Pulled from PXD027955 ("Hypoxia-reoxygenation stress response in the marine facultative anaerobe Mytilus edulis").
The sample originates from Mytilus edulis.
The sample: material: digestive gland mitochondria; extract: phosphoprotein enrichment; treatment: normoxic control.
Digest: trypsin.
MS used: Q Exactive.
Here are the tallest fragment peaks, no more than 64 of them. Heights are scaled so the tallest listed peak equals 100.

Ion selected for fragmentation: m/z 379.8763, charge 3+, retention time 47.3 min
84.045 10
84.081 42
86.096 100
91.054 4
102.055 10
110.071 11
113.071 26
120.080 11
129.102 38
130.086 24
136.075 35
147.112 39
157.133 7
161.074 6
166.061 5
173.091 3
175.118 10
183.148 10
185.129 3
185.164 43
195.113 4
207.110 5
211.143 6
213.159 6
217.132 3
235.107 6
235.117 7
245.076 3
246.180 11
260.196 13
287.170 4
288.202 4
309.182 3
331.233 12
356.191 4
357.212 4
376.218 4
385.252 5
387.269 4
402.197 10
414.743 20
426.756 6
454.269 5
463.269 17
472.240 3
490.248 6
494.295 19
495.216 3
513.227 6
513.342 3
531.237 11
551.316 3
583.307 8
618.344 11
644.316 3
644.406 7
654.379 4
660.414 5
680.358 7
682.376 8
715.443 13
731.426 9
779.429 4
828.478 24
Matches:
* KGTDELYAIK - 0.99
PTMs: none | Molecular formula: C51H84N12O17 | Cleavages seen: 7 of 9 | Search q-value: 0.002 | From protein: protein kinase C (MEDL_52738, A0A8S3U3G8) | Protein's organism: Mytilus edulis | Measured neutral mass: 1136.607 Da | Order not shown by the fragments: K1-T3
Interpreted peaks:
84.045 10 immonium E-H2O
84.081 42 immonium K-NH3
86.096 100 immonium L/I
91.054 4 ?
102.055 10 immonium E
110.071 11 ?
113.071 26 ?
120.080 11 ?
129.102 38 y1-H2O
130.086 24 y1-NH3
136.075 35 immonium Y
147.112 39 y1
157.133 7 ?
161.074 6 ?
166.061 5 ?
173.091 3 ?
175.118 10 ?
183.148 10 ?
185.129 3 ?
185.164 43 ?
195.113 4 ?
207.110 5 ?
211.143 6 ?
213.159 6 ?
217.132 3 ?
235.107 6 ?
235.117 7 ?
245.076 3 ?
246.180 11 ?
260.196 13 y2
287.170 4 b3
288.202 4 ?
309.182 3 ?
331.233 12 y3
356.191 4 ?
357.212 4 ?
376.218 4 ?
385.252 5 ?
387.269 4 ?
402.197 10 b4
414.743 20 ?
426.756 6 ?
454.269 5 ?
463.269 17 ?
472.240 3 ?
490.248 6 ?
494.295 19 y4
495.216 3 ?
513.227 6 b5-H2O
513.342 3 ?
531.237 11 b5
551.316 3 ?
583.307 8 ?
618.344 11 ?
644.316 3 b6
644.406 7 ?
654.379 4 ?
660.414 5 ?
680.358 7 ?
682.376 8 ?
715.443 13 ?
731.426 9 ?
779.429 4 ?
828.478 24 ?